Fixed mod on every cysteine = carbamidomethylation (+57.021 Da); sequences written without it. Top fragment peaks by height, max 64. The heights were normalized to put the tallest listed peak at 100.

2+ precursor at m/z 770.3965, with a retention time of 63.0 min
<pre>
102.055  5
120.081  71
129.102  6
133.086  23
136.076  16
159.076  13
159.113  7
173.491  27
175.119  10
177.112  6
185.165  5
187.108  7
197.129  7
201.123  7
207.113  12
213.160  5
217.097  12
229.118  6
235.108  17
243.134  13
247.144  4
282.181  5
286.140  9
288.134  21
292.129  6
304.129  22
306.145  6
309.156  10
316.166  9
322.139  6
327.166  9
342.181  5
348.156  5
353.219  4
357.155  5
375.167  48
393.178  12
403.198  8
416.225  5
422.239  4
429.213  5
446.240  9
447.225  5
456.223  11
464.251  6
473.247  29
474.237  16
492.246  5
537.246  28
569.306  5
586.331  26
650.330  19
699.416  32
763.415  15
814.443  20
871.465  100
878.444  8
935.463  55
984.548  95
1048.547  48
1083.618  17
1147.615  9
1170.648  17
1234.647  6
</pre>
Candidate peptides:
1) ASFSVLGDILGSAM[+15.9949]R, probability 99%
Modifications: oxidation on M14; Calculated mass: 1538.7763 Da; Error: +1.4 ppm; Matched intensity: 72%; Bonds covered: 10 of 14; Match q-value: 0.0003; From protein: Alpha-2-macroglobulin (A2M, Q7SIH1); Organism: Bos taurus; Order not fixed by the main ion series: A1-S2, G11-M14
Ions assigned: 871.465 (y(9)-CH4SO); 984.548 (y(10)-CH4SO); 120.081 (immonium F); 935.463 (y(9)); 1048.547 (y(10)); 375.167 (b(4)-H2O); 699.416 (y(7)-CH4SO); 473.247 (y(5)-CH4SO); 537.246 (y(5)); 586.331 (y(6)-CH4SO); 304.129 (int SFS-H2O); 288.134 (b(3)-H2O); 814.443 (y(8)-CH4SO); 650.330 (y(6)); 1083.618 (y(11)-CH4SO); 1170.648 (y(12)-CH4SO); 474.237 (b(5)-H2O); 763.415 (y(7)); 159.076 (b(2)); 393.178 (b(4)); 175.119 (y(1)); 286.140 (int LGD); 878.444 (y(8)); 464.251 (a(5)); 1234.647 (y(12)); 322.139 (int SFS); 306.145 (b(3)); 416.225 (y(4)-CH4SO); 492.246 (b(5))

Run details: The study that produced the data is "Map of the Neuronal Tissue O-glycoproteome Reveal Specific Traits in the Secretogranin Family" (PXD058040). The sample was obtained from Homo sapiens. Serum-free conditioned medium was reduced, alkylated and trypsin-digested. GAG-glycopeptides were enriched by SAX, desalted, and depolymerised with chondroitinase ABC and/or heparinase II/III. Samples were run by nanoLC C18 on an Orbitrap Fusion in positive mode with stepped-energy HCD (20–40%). Recorded for this sample: strain: SH-SY5Y; material: conditioned culture medium (secretome); genotype: wild type; medium: serum-free RPMI. Proteins were digested with trypsin. Fragmentation by HCD; spectra measured on Orbitrap Fusion.